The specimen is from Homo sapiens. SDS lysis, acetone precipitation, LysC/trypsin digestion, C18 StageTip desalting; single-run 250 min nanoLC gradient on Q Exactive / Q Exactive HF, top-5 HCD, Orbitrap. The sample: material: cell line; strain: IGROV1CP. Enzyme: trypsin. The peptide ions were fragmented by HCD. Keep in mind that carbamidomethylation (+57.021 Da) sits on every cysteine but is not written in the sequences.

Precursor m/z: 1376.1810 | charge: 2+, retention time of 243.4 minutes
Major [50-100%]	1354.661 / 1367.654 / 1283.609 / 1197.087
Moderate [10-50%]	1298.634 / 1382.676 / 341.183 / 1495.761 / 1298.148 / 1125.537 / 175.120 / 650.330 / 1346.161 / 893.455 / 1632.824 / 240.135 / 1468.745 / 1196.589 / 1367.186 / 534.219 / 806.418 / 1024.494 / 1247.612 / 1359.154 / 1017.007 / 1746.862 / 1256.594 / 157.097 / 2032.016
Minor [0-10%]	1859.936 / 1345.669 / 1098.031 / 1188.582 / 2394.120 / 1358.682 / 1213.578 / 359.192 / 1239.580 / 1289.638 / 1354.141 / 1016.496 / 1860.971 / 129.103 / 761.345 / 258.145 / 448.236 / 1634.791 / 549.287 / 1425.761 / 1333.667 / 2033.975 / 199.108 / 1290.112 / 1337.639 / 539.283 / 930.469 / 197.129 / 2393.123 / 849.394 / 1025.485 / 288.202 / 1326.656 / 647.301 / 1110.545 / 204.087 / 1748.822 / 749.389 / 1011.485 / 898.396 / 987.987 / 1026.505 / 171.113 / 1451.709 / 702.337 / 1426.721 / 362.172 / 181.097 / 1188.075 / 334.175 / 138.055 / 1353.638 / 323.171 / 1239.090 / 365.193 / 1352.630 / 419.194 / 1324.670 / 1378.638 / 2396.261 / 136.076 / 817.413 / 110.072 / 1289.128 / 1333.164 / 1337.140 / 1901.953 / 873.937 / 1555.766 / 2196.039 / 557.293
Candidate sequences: {"[Carbamyl]-LTTPTYGDLNHLVSATMSGVTTCLR": "99%"}
Monoisotopic mass: 2750.3368 Da
Backbone bonds with an ion: 23 of 24
Order not shown by the fragments: P4-T5
Explained peaks: immonium H 110.072 | a1 129.103 | immonium Y 136.076 | b1 157.097 | internal TP-CO 171.113 | y1 175.120 | internal TP-H2O 181.097 | internal TP 199.108 | b2-H2O 240.135 | b2 258.145 | y2 288.202 | b3-H2O 341.183 | b3 359.192 | internal PTY 362.172 | internal LNH 365.193 | internal PTYG 419.194 | y3 448.236 | internal PTYGD 534.219 | b5-H2O 539.283 | y4 549.287 | b5 557.293 | internal PTYGDL 647.301 | y5 650.330 | b6-H2O 702.337 | y6 749.389 | y7 806.418 | y16++ 873.937 | y8 893.455 | y17++ 930.469 | y18++ 987.987 | y19++ 1016.496 | y9 1024.494 | y20++ 1098.031 | y10 1125.537 | y22-H2O++ 1188.075 | y22-NH3++ 1188.582 | y11 1196.589 | y22++ 1197.087 | y23-NH3++ 1239.090 | b11-NH3 1239.580 | y23++ 1247.612 | b11 1256.594 | y12 1283.609 | b24++ 1289.128 | y24-NH3++ 1289.638 | y24++ 1298.148 | b12-NH3 1352.630 | b12-NH3 isotope 1353.638 | precursor-H2O++ 1367.186 | precursor-NH3++ 1367.654 | y13 1382.676 | b13-NH3 1451.709 | b13 1468.745 | y14 1495.761 | b14 1555.766 | y15 1632.824 | y16 1746.862 | y17 1859.936 | y19 2032.016 | y22 2393.123 | y22 isotope 2394.120